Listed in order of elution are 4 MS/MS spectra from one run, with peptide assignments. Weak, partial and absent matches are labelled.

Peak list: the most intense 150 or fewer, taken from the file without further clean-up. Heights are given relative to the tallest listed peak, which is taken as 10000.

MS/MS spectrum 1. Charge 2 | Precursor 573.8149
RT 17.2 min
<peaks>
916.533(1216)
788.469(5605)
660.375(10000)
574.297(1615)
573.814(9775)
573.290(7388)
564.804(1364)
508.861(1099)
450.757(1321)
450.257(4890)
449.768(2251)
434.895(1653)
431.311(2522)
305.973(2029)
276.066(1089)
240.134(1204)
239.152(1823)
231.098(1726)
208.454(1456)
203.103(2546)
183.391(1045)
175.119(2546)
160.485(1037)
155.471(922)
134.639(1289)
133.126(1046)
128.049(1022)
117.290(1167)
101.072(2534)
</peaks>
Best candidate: not identified
Measured neutral mass: 1145.615 Da

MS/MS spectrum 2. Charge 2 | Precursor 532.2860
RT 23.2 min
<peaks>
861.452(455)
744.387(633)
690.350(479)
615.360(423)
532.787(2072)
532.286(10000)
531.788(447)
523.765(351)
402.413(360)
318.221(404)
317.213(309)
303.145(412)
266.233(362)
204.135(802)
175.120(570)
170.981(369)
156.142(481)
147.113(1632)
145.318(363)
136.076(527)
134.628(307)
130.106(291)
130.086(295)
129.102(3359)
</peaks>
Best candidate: no reliable match
Measured neutral mass: 1062.557 Da

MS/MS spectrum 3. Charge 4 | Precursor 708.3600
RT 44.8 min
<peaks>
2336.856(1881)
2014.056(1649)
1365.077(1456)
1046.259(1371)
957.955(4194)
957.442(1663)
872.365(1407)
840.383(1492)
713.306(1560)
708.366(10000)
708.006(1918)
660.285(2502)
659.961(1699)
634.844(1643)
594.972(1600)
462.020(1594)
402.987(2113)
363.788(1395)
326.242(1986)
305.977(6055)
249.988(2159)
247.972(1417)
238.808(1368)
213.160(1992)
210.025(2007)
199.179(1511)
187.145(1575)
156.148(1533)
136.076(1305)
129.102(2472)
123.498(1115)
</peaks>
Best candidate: unknown
Measured neutral mass: 2829.411 Da

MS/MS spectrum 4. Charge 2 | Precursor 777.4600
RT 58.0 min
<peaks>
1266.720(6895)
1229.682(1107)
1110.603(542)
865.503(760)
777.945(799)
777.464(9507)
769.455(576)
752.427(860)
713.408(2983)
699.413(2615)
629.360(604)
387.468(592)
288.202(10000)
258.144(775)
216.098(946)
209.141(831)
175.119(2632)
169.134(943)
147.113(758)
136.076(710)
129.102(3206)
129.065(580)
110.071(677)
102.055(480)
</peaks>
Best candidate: GVPTGFILPIRDIR (good)
Measured neutral mass: 1552.905 Da
Peak assignments: {"129.10": "a2", "175.12": "y1", "288.20": "y2", "699.41": "y12 2+", "777.46": "parent 2+", "1266.72": "b12"}

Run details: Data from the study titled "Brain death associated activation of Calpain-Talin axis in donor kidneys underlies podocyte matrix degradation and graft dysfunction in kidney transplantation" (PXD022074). The sample material stems from Homo sapiens. Conditions of this sample: run type: fraction series; material: kidney cortex biopsy, pooled; fraction: gel slice 07. Proteins were subjected to digestion with trypsin. MS used: Q Exactive HF.